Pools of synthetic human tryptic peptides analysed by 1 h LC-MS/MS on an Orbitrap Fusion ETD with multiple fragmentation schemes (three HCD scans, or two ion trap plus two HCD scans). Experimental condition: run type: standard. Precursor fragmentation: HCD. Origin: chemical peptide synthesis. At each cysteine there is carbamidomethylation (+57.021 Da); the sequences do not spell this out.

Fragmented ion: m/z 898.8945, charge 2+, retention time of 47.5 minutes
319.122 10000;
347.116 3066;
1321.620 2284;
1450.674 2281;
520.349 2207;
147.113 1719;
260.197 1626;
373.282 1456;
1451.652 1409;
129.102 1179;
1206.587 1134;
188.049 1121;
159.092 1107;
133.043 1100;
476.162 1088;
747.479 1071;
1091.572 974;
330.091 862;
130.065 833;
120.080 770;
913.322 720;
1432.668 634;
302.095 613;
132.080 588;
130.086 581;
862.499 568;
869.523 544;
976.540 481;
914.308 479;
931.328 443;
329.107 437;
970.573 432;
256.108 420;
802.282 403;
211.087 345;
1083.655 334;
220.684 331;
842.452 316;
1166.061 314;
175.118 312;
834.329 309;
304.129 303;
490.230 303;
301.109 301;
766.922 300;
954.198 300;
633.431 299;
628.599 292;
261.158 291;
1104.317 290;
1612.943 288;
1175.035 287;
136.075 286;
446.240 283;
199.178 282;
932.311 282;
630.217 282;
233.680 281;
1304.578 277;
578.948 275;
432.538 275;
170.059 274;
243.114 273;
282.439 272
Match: CWEDDDNDNLFLIK
Estimated probability: 99%
Precursor mass error: +1.2 ppm
Bonds covered: 12 of 13
Measured neutral mass: 1795.774 Da
Stretches of unproven order: C1-W2
Peaks accounted for:
319.122 10000 <a2>;
347.116 3066 <b2>;
1321.620 2284 <y11>;
1450.674 2281 <y12>;
520.349 2207 <y4>;
147.113 1719 <y1>;
260.197 1626 <y2>;
373.282 1456 <y3>;
1451.652 1409 <?>;
129.102 1179 <y1-18>;
1206.587 1134 <y10>;
188.049 1121 <?>;
159.092 1107 <immonium W>;
133.043 1100 <a1>;
476.162 1088 <b3>;
747.479 1071 <y6>;
1091.572 974 <y9>;
330.091 862 <?>;
130.065 833 <?>;
120.080 770 <immonium F>;
913.322 720 <?>;
1432.668 634 <y12-18>;
302.095 613 <?>;
132.080 588 <?>;
130.086 581 <y1-17>;
862.499 568 <y7>;
869.523 544 <?>;
976.540 481 <y8>;
914.308 479 <?>;
931.328 443 <?>;
329.107 437 <b2-18>;
970.573 432 <?>;
256.108 420 <?>;
802.282 403 <?>;
211.087 345 <?>;
1083.655 334 <?>;
220.684 331 <?>;
842.452 316 <?>;
1166.061 314 <?>;
175.118 312 <?>;
834.329 309 <?>;
304.129 303 <?>;
490.230 303 <int. DNLF>;
301.109 301 <?>;
766.922 300 <?>;
954.198 300 <?>;
633.431 299 <y5>;
628.599 292 <?>;
261.158 291 <int. LF>;
1104.317 290 <?>;
1612.943 288 <?>;
1175.035 287 <?>;
136.075 286 <?>;
446.240 283 <?>;
199.178 282 <?>;
932.311 282 <?>;
630.217 282 <?>;
233.680 281 <?>;
1304.578 277 <y11-17>;
578.948 275 <?>;
432.538 275 <?>;
170.059 274 <?>;
243.114 273 <?>;
282.439 272 <?>